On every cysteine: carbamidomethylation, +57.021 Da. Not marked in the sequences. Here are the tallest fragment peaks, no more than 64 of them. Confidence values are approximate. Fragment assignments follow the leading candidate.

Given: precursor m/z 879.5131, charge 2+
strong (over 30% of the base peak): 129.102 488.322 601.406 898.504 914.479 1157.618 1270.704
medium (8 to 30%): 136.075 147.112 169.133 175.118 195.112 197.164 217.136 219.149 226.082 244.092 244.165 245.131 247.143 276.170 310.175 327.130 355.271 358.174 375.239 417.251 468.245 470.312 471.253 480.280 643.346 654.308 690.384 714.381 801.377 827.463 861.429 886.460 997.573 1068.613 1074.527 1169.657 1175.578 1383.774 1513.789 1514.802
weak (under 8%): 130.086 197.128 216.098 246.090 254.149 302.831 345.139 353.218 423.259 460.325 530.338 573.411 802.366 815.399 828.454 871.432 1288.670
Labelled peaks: [(1157.618, "y11"), (129.102, "y1-H2O"), (488.322, "b4"), (1270.704, "y12"), (601.406, "b5"), (244.165, "y2"), (375.239, "b3"), (470.312, "b4-H2O"), (690.384, "y6"), (147.112, "y1"), (219.149, "a2"), (1383.774, "y13"), (355.271, "internal KII"), (247.143, "b2"), (468.245, "internal PGVVD"), (886.460, "y8-H2O"), (573.411, "a5"), (353.218, "internal PGVV"), (130.086, "y1-NH3"), (254.149, "internal PGV"), (460.325, "a4")]
Likeliest peptide: VFKIIPGVVDGEFLPK, probability 0.90
Calculated monoisotopic mass: 1757.0127 Da | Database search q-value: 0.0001 | Protein match: Pyrethroid hydrolase Ces2e (Ces2e, Q8BK48) | Protein positions: 306-321 | Protein's organism: Mus musculus | Order taken from the database: V1-F2, P6-D10, G11-L14
Likely co-fragmented peptide: LMNETTAVALAYGIYK, 2+, precursor 879.46. Ions: b2 245.131, y2 310.175, y3 423.259, y4 480.280, y5 643.346, y6 714.381, y7 827.463, y8 898.504, y9 997.573, y10 1068.613, y11 1169.657, y14 1513.789

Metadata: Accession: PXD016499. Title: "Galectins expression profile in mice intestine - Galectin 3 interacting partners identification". Organism of origin: Mus musculus. Experimental condition: strain: C57BL/6; material: jejunum enterocytes. The protease used was trypsin. Fragment ions were generated by HCD.